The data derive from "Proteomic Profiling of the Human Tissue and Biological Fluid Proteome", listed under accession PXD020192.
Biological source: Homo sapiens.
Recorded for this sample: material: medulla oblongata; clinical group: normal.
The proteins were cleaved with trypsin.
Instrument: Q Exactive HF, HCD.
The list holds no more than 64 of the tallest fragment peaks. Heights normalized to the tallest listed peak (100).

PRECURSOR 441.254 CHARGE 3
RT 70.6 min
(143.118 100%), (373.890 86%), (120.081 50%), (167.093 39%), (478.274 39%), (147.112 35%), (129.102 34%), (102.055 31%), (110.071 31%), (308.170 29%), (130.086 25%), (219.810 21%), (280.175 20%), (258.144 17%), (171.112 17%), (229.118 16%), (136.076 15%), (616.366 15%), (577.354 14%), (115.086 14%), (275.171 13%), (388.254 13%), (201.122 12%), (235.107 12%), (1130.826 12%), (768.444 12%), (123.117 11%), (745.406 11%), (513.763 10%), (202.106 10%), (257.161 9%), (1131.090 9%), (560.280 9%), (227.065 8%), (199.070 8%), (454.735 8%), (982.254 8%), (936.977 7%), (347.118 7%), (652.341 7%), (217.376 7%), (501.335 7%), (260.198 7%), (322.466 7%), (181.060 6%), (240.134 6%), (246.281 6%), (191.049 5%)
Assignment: [+57.0215]-HLLGVEDLLQK
Confidence: 55%
Competing matches: H[+57.0215]LLGVEDLLQK 15%; another sequence or form 30%
Same sequence; the site is what is uncertain.
Observed mass: 1320.740 Da
Peak annotations (first sequence):
167.093 a1+
478.274 b4+
147.112 y1+
129.102 y1-H2O+
102.055 imm(E)
110.071 imm(H)
308.170 b2+
130.086 y1-NH3+
280.175 a2+
258.144 y2-NH3+
616.366 y5+
275.171 y2+
388.254 y3+
745.406 y6+
257.161 y2-H2O+
501.335 y4+